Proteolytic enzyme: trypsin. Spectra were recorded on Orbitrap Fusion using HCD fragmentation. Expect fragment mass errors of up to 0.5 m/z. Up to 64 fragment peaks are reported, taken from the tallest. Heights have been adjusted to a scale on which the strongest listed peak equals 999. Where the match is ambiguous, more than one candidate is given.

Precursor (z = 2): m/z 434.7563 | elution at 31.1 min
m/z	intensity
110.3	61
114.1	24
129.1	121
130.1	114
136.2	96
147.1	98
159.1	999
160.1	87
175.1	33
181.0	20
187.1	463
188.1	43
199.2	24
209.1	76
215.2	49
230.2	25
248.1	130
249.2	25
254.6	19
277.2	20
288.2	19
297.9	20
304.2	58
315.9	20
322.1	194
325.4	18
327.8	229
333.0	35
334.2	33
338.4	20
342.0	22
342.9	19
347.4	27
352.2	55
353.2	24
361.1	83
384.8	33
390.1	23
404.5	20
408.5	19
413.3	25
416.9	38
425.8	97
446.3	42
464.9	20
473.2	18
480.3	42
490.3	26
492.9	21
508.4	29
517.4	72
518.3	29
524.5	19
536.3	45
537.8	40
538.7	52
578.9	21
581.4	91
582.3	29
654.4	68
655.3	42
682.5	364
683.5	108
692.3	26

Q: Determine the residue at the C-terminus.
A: K, lysine.

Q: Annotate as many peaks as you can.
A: y1-H2O+ = 129.1; y1+ = 147.1; imm. W = 159.1; a2+ = 187.1; b2+ = 215.2; y5++ = 327.8; b3+ = 352.2; precursor-H2O++ = 425.8; y3+ = 446.3; a5+ = 508.4; y4+ = 517.4; b5+ = 536.3; y5+ = 654.4

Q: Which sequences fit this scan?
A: TLHALWK, 95%

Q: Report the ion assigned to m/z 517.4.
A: The peak at m/z 517.4 is assigned to y4+, which represents the last 4 residues (ALWK), charge 1+.

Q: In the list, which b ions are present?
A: b2, b3 and b5.